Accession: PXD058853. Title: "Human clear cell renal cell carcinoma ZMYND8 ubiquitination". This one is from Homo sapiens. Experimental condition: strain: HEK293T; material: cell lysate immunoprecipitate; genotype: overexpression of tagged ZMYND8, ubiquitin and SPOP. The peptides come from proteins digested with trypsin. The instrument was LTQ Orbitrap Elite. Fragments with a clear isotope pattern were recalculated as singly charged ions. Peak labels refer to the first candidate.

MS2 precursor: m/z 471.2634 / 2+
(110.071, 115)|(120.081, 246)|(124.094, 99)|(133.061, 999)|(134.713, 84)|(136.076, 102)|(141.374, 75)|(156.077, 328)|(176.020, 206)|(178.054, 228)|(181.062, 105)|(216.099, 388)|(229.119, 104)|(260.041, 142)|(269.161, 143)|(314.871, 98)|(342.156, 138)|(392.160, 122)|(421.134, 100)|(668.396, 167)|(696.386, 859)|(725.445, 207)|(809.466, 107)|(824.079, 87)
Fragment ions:
mz,ion
110.071,imm. H
120.081,imm. F
133.061,y1
229.119,y2-17
342.156,b3
696.386,b7
809.466,b8
First choice: FGHLGLAIN, probability 60%